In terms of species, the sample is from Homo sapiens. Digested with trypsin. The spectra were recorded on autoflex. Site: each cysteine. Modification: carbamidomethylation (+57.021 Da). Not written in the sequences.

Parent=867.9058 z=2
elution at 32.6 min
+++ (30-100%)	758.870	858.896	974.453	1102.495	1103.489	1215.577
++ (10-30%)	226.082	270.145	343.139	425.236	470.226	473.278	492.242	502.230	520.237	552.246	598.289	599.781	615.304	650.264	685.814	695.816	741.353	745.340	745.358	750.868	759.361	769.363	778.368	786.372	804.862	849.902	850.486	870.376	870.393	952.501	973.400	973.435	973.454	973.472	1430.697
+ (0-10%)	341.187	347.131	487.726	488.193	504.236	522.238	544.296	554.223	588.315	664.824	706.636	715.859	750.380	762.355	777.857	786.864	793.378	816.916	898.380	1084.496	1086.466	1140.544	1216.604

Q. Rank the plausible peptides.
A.
* W(diox)STIIENNFQEGHK (prob. 0.90)

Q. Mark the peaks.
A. 758.87 (y13++); 858.90 (precursor-H2O++); 1102.50 (y9); 1215.58 (y10); 598.29 (y5); 615.30 (b5-H2O); 520.24 (b4); 470.23 (y4); 502.23 (b4-H2O); 973.45 (y8); 599.78 (y10-NH3++); 492.24 (a4); 745.36 (y6); 973.44 (b8-NH3); 762.36 (b6); 341.19 (y3); 664.82 (y11++); 1084.50 (y9-H2O)

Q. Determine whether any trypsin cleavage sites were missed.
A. No, none.

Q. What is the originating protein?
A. Interferon-induced GTP-binding protein Mx1 (MX1, P20591), residues 414 to 427.